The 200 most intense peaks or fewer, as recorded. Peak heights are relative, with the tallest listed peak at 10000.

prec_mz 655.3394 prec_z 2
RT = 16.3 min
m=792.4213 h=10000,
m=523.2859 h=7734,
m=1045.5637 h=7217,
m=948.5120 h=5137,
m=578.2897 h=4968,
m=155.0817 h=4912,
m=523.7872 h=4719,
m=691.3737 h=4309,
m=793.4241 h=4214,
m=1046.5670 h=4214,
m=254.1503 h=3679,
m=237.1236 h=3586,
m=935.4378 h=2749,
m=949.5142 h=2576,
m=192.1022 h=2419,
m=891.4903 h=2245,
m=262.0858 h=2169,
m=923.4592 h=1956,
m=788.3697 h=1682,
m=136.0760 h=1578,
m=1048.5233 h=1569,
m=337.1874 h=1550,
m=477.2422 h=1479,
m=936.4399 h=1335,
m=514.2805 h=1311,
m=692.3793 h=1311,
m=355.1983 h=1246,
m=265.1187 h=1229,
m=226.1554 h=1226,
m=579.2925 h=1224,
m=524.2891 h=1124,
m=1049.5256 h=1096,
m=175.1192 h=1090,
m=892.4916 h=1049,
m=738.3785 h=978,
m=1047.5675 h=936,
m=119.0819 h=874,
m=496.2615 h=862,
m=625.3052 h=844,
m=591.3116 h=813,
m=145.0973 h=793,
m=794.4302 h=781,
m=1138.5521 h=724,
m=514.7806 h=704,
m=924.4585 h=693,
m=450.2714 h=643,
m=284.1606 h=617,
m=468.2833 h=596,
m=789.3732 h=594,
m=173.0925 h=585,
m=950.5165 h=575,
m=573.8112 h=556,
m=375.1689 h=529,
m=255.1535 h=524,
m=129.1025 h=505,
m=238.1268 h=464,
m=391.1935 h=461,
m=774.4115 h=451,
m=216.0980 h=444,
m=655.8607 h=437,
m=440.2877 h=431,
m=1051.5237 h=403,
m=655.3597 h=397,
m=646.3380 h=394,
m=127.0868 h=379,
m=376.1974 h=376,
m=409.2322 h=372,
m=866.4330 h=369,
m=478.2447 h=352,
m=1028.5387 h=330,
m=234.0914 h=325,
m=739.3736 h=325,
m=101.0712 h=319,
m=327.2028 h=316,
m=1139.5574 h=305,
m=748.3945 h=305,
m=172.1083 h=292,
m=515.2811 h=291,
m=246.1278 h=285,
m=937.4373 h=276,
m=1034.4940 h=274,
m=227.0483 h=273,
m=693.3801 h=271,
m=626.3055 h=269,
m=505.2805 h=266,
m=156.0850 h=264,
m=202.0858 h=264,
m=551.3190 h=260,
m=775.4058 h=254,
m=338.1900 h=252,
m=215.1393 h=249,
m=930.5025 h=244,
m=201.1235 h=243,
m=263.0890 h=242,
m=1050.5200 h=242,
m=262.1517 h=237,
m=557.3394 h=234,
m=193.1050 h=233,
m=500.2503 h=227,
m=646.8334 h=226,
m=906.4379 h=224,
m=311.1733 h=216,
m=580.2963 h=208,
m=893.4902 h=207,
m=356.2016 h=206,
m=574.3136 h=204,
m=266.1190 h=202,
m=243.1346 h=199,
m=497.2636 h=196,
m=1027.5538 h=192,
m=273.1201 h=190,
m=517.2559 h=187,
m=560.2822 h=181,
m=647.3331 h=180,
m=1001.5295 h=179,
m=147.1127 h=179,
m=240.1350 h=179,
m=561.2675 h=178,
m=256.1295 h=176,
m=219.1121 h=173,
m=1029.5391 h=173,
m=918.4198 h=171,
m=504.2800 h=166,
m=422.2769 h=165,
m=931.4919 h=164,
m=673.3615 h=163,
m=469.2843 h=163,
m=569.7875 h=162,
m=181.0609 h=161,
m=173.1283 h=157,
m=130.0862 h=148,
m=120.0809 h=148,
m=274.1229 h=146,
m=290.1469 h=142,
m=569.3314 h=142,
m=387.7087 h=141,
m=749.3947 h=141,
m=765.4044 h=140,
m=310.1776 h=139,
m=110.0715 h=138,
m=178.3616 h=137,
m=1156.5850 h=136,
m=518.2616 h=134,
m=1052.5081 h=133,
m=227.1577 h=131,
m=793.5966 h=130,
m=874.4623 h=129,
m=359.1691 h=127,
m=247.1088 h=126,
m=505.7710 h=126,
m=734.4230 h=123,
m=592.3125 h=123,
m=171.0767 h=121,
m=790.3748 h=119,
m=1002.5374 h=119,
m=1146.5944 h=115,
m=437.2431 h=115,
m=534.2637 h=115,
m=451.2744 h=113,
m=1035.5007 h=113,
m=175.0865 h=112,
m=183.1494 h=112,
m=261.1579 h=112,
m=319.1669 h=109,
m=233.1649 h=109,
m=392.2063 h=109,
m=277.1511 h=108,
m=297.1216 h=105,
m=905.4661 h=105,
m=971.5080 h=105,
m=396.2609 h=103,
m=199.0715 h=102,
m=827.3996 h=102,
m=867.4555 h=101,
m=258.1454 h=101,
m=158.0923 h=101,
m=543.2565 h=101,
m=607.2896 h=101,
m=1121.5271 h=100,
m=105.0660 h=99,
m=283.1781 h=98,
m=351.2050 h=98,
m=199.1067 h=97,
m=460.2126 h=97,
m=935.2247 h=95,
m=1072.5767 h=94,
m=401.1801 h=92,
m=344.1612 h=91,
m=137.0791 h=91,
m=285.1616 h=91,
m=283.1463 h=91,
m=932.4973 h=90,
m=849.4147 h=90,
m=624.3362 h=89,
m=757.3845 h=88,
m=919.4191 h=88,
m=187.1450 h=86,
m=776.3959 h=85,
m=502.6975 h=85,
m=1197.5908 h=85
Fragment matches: 127.0868 [internal PG-CO] | 136.0760 [immonium Y] | 137.0791 [immonium Y iso1] | 155.0817 [internal PG] | 156.0850 [internal PG iso1] | 158.0923 [y1-NH3] | 173.1283 [internal VT-CO] | 175.1192 [y1] | 187.1450 [internal TL-CO] | 199.1067 [internal TP] | 201.1235 [internal VT] | 215.1393 [internal TL] | 216.0980 [internal TN] | 237.1236 [a2] | 238.1268 [a2 iso1] | 240.1350 [internal GVT-H2O] | 247.1088 [b2-H2O] | 254.1503 [internal PGV] | 255.1535 [internal PGV iso1] | 256.1295 [internal TPG] | 258.1454 [internal GVT] | 262.1517 [y2] | 265.1187 [b2] | 266.1190 [b2 iso1] | 337.1874 [y6-H2O++] | 344.1612 [b3-H2O] | 355.1983 [internal TPGV] | 356.2016 [internal TPGV iso1] | 359.1691 [y3-NH3] | 376.1974 [y3] | 387.7087 [y7-H2O++] | 401.1801 [b4-H2O] | 437.2431 [y8-H2O++] | 460.2126 [y4-NH3] | 468.2833 [internal PGVTL] | 469.2843 [internal PGVTL iso1] | 477.2422 [y4] | 478.2447 [y4 iso1] | 500.2503 [b5-H2O] | 514.2805 [y10-H2O++] | 514.7806 [y10-H2O++ iso1] | 515.2811 [y10-H2O++ iso2] | 523.2859 [y10++] | 523.7872 [y10++ iso1] | 524.2891 [y10++ iso2] | 560.2822 [y5-H2O] | 561.2675 [y5-NH3] | 569.3314 [internal PGVTLT] | 573.8112 [y11++] | 574.3136 [y11++ iso1] | 578.2897 [y5] | 579.2925 [y5 iso1] | 580.2963 [y5 iso2] | 646.3380 [p-H2O++] | 673.3615 [y6-H2O] | 691.3737 [y6] | 692.3793 [y6 iso1] | 693.3801 [y6 iso2] | 774.4115 [y7-H2O] | 792.4213 [y7] | 793.4241 [y7 iso1] | 794.4302 [y7 iso2] | 874.4623 [y8-NH3] | 891.4903 [y8] | 892.4916 [y8 iso1] | 893.4902 [y8 iso2] | 930.5025 [y9-H2O] | 931.4919 [y9-NH3] | 932.4973 [y9-NH3 iso1] | 948.5120 [y9] | 949.5142 [y9 iso1] | 950.5165 [y9 iso2] | 1027.5538 [y10-H2O] | 1028.5387 [y10-NH3] | 1029.5391 [y10-NH3 iso1] | 1045.5637 [y10] | 1046.5670 [y10 iso1] | 1047.5675 [y10 iso2] | 1048.5233 [b10] | 1049.5256 [b10 iso1] | 1050.5200 [b10 iso2]
Peptide: YTPGVTLTTNSR (0.99)
Elemental formula: C56H92N16O20; Precursor mass error: -2.4 ppm; Intensity explained: 71%; Backbone bonds with an ion: 11 of 11; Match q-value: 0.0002; Protein: Heme transport protein HutA (VC_A0576, Q9KM13); Protein positions: 75-86
Apparently also in the isolation window: TC(cam)IFYESPHR, 2+, precursor 655.30. Ions: 262.0858 [b2] | 375.1689 [b3] | 409.2322 [y3] | 496.2615 [y4] | 625.3052 [y5] | 788.3697 [y6] | 935.4378 [y7]

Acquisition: The specimen is from Vibrio cholerae O1 biovar El Tor str. N16961. Sample conditions: strain: N16961; material: membrane fraction; fraction: gel band 10. The protease used was trypsin. The peptides were measured on Orbitrap Fusion Lumos.